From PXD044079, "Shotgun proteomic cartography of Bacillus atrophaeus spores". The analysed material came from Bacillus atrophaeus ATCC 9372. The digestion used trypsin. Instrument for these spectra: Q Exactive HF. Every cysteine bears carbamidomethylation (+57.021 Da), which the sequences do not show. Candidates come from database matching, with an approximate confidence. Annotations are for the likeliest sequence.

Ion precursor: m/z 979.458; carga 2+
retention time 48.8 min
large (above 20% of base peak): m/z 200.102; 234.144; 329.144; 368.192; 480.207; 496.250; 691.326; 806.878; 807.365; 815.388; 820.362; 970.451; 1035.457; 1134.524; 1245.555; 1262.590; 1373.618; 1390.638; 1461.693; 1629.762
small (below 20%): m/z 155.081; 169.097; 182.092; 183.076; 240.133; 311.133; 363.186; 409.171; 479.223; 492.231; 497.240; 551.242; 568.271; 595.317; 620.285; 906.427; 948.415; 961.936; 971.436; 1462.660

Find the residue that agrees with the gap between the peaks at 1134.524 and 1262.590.
The observed gap, 128.066, agrees with the residue mass of glutamine (Q), 128.059.

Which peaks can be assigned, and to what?
169.097 internal PA, 182.092 b2-18, 183.076 b2-17, 200.102 b2, 234.144 y2, 240.133 internal PAA, 311.133 b3-18, 329.144 b3, 363.186 y3, 368.192 internal PAAQ, 409.171 b4-17, 479.223 b5-18, 480.207 b5-17, 492.231 y4, 496.250 internal PAAQQ, 497.240 b5, 551.242 b6-17, 568.271 b6, 595.317 internal PAAQQV, 620.285 y5, 691.326 y6, 806.878 y15-17(2+), 807.365 b8-17, 815.388 y15(2+), 820.362 y7, 906.427 b9-17, 948.415 y8, 970.451 precursor-18(2+), 1035.457 y9, 1134.524 y10, 1245.555 y11-17, 1262.590 y11, 1373.618 y12-17, 1390.638 y12, 1461.693 y13, 1629.762 y15

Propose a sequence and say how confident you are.
1) QAEPAAQQVSQEAQEESK (prob. 0.99)

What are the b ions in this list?
b2, b3, b5 and b6.

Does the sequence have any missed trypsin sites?
Zero missed sites.

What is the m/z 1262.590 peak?
It is y11 at m/z 1262.590: the last 11 residues (QVSQEAQEESK), charge 1+.